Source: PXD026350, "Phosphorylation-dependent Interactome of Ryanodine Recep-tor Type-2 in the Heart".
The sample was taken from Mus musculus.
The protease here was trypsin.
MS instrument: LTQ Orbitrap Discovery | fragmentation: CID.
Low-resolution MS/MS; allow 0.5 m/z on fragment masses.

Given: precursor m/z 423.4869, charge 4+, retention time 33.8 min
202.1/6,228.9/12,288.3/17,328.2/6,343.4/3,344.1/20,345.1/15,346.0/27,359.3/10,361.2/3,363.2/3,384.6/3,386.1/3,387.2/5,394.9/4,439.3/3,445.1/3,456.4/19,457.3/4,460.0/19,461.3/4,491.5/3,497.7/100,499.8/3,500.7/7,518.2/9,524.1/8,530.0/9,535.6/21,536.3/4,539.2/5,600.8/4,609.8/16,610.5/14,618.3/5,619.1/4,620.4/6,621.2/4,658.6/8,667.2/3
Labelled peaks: {"288.3": "y(2)", "359.3": "y(3)", "456.4": "y(4)", "228.9": "y(4)^2+", "499.8": "y(9)^2+", "460.0": "y(12)^3+", "497.7": "y(13)^3+", "535.6": "y(14)^3+", "202.1": "b(2)", "618.3": "b(11)^2+", "667.2": "b(12)^2+", "457.3": "y(4) isotope"}
Peptide candidates:
1) SNIHLQGKLEDPAIR: confident
PTMs: none
Molecular formula: C73H123N23O23
Calculated monoisotopic mass: 1689.9162 Da
Error: +1.3 ppm
Explained intensity: 52%
Bonds covered: 7 of 14
Source protein: Ryanodine receptor 2 (Ryr2, E9Q401)
Measured neutral mass: 1689.918 Da
Residues whose order the peaks leave open: H4-Q6, G7-D11, I14-R15